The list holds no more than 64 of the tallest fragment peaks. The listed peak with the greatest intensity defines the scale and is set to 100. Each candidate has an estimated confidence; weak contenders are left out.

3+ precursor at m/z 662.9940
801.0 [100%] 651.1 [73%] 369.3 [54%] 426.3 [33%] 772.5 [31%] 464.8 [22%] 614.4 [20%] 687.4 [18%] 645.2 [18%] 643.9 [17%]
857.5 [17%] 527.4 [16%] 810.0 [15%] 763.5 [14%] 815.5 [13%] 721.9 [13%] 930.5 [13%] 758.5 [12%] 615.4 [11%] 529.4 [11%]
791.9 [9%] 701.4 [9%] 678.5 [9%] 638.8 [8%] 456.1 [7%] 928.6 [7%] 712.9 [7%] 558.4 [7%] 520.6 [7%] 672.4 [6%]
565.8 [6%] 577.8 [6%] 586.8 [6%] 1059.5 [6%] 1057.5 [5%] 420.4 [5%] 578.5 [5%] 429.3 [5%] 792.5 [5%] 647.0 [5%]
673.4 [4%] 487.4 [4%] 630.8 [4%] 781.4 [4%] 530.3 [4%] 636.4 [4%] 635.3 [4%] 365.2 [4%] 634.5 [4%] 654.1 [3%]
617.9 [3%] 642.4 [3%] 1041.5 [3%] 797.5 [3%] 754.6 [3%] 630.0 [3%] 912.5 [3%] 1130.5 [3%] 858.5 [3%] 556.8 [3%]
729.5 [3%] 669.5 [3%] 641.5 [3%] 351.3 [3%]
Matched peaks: y3 +PPR 369.3; y4 +G 426.3; y5 +T 527.4; y6 +S 614.4; y7 +S 701.4; y8 +G 758.5; y9 +G 815.5; y10 +D 930.5; y11 +E 1059.5; y12 +A 1130.5; y12(2+) 565.8; y13(2+) +Q 630.0; b3 +[+229.1629]-LGS 487.4; b4 +A 558.4; b5 +N 672.4; b6 +G 729.5; b7 +Q 857.5; b8 +A 928.6; b8(2+) 464.8; b9 +E 1057.5; b9(2+) 529.4; b12(2+) +DGG 643.9; b13(2+) +S 687.4; b15(2+) +ST 781.4; b16(2+) +G 810.0; y10-H2O 912.5; y11-H2O 1041.5; b13-H2O(2+) 678.5; b14-H2O(2+) 721.9; b15-H2O(2+) 772.5; b16-H2O(2+) 801.0
Ranking:
#1 [+229.1629]-LGSANGQAEDGGSSTGPPR (prob. 0.99)
Modifications: a TMT 6/10/11-plex tag on the N-terminus
Calculated monoisotopic mass: 1985.9606 Da
Intensity explained: 66%
Backbone bonds with an ion: 14 of 18
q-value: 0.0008
Protein: Rho guanine nucleotide exchange factor 18 (ARHGEF18, Q6ZSZ5)
Position in protein: 890-908
Taxon: Homo sapiens
Observed mass: 1985.960 Da
Termini: one end was not made by the enzyme
Residues the ladder does not order: L1-S3, P17-R19

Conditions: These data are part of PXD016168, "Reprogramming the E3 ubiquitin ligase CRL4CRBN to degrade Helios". Species: Homo sapiens. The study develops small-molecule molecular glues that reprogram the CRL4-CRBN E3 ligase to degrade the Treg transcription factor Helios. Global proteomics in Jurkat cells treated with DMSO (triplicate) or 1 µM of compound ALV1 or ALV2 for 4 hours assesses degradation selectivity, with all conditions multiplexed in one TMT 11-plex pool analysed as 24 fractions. The sample: run type: fraction series; strain: Jurkat; material: cells; health: T-cell acute lymphoblastic leukemia cell line; time: 4 hours; tmt channels: vehicle (DMSO) x3, ALV1 1 µM, ALV2 1 µM; fraction: 24. Protease for the digest: trypsin. Instrument and fragmentation method: Orbitrap Fusion Lumos, CID. Fragment masses are of low resolution, good to about 0.5 m/z.